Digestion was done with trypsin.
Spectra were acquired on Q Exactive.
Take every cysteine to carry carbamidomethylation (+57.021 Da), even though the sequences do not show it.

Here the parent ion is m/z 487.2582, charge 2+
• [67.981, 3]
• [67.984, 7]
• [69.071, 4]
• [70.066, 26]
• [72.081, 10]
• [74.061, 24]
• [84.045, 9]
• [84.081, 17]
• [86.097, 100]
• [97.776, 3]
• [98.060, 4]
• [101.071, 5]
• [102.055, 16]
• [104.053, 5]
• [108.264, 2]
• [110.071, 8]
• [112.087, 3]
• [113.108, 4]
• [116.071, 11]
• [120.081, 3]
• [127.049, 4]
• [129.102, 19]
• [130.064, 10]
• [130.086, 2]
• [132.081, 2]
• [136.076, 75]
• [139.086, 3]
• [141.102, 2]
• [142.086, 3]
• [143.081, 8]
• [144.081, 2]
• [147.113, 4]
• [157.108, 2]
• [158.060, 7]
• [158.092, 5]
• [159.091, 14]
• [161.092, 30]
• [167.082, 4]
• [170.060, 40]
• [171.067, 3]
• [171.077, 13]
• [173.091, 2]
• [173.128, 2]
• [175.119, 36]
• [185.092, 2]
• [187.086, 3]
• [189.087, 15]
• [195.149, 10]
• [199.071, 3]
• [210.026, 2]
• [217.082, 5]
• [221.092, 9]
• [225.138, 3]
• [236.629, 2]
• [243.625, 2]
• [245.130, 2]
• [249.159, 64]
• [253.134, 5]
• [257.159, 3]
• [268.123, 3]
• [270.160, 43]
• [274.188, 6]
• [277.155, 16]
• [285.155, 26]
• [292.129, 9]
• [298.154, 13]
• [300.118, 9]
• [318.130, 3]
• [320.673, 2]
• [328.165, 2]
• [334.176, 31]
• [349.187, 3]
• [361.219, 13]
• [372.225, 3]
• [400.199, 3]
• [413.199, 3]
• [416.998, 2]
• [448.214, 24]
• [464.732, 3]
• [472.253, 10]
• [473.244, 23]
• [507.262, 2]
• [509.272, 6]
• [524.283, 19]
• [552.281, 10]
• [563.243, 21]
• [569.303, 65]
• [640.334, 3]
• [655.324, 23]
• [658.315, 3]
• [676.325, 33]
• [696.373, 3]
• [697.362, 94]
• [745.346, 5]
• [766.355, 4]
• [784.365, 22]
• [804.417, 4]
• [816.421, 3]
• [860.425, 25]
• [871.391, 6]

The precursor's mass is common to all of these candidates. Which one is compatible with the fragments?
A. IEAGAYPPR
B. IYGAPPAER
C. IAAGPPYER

Best fit: B

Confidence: almost certain, 99%
Identified fragments:
ion	m/z
imm P	70.07
imm E-H2O	84.05
imm L/I	86.10
imm E	102.06
imm R-NH3	112.09
imm Y	136.08
y1-H2O	157.11
y1-NH3	158.09
y1	175.12
YG internal	221.09
y4²⁺	236.63
a2	249.16
b2	277.16
y5²⁺	285.16
YGA internal	292.13
y6²⁺	320.67
b3	334.18
y7²⁺	349.19
y4	472.25
y5-NH3	552.28
y5	569.30
y6	640.33
y7	697.36
y8	860.43
Probable second peptide in the scan: TSEMYSVR/2 at m/z 486.73, with b2 189.09, y2 274.19, b3 318.13, y3 361.22, y4 524.28, y5 655.32, y6 784.37, y7 871.39